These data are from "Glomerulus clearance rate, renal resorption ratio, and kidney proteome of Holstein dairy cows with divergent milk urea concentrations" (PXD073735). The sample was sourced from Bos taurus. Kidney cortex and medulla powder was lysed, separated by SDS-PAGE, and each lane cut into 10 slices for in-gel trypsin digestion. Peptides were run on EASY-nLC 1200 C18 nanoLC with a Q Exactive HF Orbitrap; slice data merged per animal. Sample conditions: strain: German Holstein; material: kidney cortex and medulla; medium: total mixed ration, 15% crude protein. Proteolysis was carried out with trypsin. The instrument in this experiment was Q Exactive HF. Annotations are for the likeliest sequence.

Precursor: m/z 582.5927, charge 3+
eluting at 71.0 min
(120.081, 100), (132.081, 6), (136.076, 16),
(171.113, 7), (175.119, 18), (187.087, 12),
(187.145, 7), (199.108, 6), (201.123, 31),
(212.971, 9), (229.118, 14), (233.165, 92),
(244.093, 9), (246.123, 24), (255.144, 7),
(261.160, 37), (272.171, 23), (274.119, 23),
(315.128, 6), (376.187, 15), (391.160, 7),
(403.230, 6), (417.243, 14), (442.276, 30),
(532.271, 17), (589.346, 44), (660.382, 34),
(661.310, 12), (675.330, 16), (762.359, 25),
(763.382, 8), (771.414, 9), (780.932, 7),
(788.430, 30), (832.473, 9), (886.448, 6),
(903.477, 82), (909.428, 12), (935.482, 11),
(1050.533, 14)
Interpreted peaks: y1 175.119, y3 417.243, y4 532.271, y5 661.310, y6 762.359, y7 909.428, b2 274.119, a2 246.123, imm F 120.081, imm Y 136.076
Match: SWYDSPTFTEDLER (prob. 0.99)
Mods: none | Calculated mass: 1744.7580 Da | Error: -1.0 ppm | Protein: Angiotensin-converting enzyme (ACE, P12820) | Position in protein: 229-242 | Taxon: Bos taurus | Observed mass: 1744.756 Da | Residues the ladder does not order: S1-W2, Y3-T7, L12-E13